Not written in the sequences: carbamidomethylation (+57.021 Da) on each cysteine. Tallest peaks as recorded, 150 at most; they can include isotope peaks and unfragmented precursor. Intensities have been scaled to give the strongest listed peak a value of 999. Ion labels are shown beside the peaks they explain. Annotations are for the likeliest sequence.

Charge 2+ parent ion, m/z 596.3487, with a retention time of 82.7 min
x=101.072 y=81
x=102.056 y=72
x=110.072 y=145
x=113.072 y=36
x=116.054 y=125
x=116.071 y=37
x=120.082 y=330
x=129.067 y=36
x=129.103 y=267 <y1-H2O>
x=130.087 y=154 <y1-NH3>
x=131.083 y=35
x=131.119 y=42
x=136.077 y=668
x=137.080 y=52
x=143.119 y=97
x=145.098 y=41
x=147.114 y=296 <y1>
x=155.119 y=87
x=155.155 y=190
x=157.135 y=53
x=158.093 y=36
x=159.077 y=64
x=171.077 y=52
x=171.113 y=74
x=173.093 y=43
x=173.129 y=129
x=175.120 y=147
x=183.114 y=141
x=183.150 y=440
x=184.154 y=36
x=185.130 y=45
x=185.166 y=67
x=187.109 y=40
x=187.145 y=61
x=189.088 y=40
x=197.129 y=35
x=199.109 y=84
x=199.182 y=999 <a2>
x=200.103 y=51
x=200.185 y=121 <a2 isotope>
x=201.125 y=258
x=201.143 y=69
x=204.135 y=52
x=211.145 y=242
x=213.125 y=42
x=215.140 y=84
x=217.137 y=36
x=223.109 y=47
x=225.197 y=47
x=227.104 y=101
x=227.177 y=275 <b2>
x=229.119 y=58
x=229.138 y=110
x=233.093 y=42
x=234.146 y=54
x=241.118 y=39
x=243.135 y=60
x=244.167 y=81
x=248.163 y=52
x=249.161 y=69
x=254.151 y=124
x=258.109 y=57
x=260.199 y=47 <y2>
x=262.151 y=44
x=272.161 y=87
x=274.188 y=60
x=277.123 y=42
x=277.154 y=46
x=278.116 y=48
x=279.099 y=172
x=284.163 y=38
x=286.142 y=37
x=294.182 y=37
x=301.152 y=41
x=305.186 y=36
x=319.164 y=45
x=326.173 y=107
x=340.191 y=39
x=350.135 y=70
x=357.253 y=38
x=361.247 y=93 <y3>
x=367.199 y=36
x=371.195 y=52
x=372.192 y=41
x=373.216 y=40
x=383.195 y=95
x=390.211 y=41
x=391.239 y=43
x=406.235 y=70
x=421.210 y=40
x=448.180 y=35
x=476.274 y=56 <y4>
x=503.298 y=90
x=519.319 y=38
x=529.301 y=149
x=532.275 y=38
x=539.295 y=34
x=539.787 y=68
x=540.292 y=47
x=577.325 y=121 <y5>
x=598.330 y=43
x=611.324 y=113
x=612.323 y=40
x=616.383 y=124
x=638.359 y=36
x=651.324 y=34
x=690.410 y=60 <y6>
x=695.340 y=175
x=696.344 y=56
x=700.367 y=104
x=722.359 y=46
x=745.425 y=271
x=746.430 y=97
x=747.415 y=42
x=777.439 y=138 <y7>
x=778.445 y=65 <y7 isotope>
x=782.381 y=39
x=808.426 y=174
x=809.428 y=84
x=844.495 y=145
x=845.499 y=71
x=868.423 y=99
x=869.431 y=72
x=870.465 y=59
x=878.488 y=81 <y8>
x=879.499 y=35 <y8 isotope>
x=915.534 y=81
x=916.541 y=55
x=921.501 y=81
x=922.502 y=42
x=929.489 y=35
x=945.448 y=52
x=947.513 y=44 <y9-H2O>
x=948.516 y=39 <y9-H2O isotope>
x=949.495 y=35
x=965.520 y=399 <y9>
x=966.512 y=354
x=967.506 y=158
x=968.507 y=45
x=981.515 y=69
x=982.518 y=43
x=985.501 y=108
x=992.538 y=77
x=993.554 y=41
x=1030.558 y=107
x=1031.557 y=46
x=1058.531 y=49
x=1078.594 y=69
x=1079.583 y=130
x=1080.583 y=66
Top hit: LLSTSITDTLK, probability 99%
PTMs: none
Molecular formula: C52H94N12O19
Bond coverage: 9 of 10
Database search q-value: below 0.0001
Protein's organism: Candida albicans
Precursor neutral mass: 1190.683 Da
Residues whose order the peaks leave open: none
Likely interfering peptide: ISALIYEEVR [z=2] - y1 175.120, b2 201.125, b3 272.161, y2 274.188, y4 532.275, y5 695.340, y6 808.426, y9 1079.583

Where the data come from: Sample: Candida albicans. Sample conditions: material: isolated mitochondria; extract: FASP trypsin digest. Enzymatic digestion was performed using trypsin. MS instrument: LTQ Orbitrap Elite | fragmentation: HCD.